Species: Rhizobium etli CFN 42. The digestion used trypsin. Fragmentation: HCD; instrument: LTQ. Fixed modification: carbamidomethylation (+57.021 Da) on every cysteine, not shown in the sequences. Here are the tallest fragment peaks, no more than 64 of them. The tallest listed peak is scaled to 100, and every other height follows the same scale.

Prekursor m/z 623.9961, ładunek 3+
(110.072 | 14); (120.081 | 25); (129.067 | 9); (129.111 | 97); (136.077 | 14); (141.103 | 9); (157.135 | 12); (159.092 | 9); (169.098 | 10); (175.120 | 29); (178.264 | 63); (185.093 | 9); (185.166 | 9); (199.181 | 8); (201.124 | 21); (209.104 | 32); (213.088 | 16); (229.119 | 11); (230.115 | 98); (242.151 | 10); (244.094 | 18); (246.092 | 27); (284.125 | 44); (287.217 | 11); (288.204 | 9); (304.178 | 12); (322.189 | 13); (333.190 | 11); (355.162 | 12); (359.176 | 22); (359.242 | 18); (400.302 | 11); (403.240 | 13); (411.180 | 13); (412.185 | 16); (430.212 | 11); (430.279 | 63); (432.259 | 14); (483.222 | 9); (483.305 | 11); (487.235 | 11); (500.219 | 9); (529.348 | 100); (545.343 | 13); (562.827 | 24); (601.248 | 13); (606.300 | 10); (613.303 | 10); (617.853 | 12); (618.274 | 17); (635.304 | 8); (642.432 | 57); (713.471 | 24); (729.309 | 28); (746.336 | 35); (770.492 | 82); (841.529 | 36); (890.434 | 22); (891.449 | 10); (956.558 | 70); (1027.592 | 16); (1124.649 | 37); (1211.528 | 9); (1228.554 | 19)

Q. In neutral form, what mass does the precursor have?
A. Neutral mass = 3 × (m/z − 1.00728) = 1868.966 Da.

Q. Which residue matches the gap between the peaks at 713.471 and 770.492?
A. The spacing of 57.021 matches glycine (G), whose residue mass is 57.021.

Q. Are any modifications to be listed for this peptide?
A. No.

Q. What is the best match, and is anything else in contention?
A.
* MNLAGMQPADAGAIVAALR (prob. 0.99)

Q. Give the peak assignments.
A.
175.120: y1
288.204: y2
359.242: y3
430.279: y4
529.348: y5
642.432: y6
713.471: y7
770.492: y8
841.529: y9
956.558: y10
1027.592: y11
1124.649: y12
562.827: y12++
246.092: b2
359.176: b3
430.212: b4
487.235: b5
618.274: b6
746.336: b7
1228.554: b13
617.853: y13-H2O++
601.248: b6-NH3
729.309: b7-NH3
1211.528: b13-NH3
129.067: int(AG)
141.103: int(PA-CO)
169.098: int(PA)
242.151: int(LAG)
244.094: int(DAG)
284.125: int(PAD)
355.162: int(PADA)
412.185: int(QPAD)
483.222: int(PADAGA)

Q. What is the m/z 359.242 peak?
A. At m/z 359.242 the ion is y3, which denotes the last 3 residues (ALR), charge 1+.

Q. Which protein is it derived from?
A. Probable aspartate aminotransferase protein (RHE_PF00273, Q2JZ23), residues 373 to 391.